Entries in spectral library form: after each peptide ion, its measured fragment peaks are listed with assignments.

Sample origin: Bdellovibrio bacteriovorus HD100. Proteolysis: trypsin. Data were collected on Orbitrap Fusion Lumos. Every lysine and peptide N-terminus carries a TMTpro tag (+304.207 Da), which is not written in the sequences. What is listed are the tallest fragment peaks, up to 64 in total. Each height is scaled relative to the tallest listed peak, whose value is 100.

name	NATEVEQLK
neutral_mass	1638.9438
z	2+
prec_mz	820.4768
|Mass|Rel. Int. [%]|assignment|
|-----|-----|-----|
|226.82|23||
|230.17|19||
|232.18|7||
|233.18|11||
|265.16|5||
|305.21|16|tag ion|
|314.69|7||
|382.22|3||
|388.29|8||
|391.26|3|a1|
|392.24|3||
|396.22|5||
|419.26|34|b1|
|451.32|58|y1|
|462.30|9|a2|
|490.29|21|b2|
|529.31|13||
|553.78|3||
|554.28|3||
|563.35|4|a3|
|564.40|32|y2|
|591.34|19|b3|
|594.30|7||
|624.31|5||
|628.37|7||
|661.37|3||
|674.45|4|y3-H2O|
|675.44|8|y3-NH3|
|676.36|3||
|692.39|9|a4|
|692.46|31|y3|
|702.37|5|b4-H2O|
|720.38|62|b4|
|745.36|3||
|791.44|10||
|798.47|4||
|803.49|7|y4-H2O|
|811.47|18|parent-H2O^2+|
|811.96|32|parent-NH3^2+|
|910.40|6||
|911.40|8||
|920.58|19|y5|
|948.49|49|b6|
|965.52|7||
|990.53|3||
|1048.55|8|a7|
|1049.62|16|y6|
|1076.55|51|b7|
|1122.48|5||
|1123.48|6||
|1150.67|13|y7|
|1161.64|5|a8|
|1189.64|35|b8|
|1189.79|3||
|1207.65|4||
|1221.70|15|y8|
|1319.68|3||
|1335.75|15||
|1410.78|11||
|1461.79|14||
|1478.81|58||
|1479.81|100||
|1482.82|60||
|1484.83|61||
Match confidence: firm